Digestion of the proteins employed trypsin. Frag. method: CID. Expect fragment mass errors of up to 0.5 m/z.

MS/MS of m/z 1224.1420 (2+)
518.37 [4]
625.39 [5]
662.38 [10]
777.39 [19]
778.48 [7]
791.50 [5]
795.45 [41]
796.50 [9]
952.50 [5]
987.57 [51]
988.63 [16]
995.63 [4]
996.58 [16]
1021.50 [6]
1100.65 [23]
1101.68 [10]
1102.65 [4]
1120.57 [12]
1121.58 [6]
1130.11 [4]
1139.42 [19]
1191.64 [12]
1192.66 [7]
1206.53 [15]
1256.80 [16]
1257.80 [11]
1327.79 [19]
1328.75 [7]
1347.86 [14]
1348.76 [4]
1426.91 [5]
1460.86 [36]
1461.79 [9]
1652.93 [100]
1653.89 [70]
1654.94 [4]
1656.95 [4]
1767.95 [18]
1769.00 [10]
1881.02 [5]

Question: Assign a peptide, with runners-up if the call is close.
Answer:
* IGHTGTLDPEVAGVLPVC(cam)IGNATR - 99%

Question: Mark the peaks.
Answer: {"518.37": "y5+", "662.38": "b7-H2O+", "777.39": "b8-H2O+", "791.50": "y7+", "795.45": "b8+", "796.50": "b8+ M+1", "987.57": "y9+", "988.63": "y9+ M+1", "1021.50": "b10+", "1100.65": "y10+", "1101.68": "y10+ M+1", "1120.57": "b11+", "1121.58": "b11+ M+1", "1130.11": "y22-H2O++", "1139.42": "y22++", "1191.64": "b12+", "1192.66": "b12+ M+1", "1256.80": "y12+", "1257.80": "y12+ M+1", "1327.79": "y13+", "1328.75": "y13+ M+1", "1347.86": "b14+", "1348.76": "b14+ M+1", "1426.91": "y14+", "1460.86": "b15+", "1461.79": "b15+ M+1", "1652.93": "y16+", "1653.89": "y16+ M+1", "1656.95": "b17+", "1767.95": "y17+", "1769.00": "y17+ M+1", "1881.02": "y18+"}

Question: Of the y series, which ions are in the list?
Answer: y5, y7, y9, y10, y12, y13, y14, y16, y17, y18 and y22.

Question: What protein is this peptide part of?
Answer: tRNA pseudouridine synthase B (truB, A6QGH0), residues 32 to 55.

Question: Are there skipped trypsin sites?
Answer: Zero missed sites.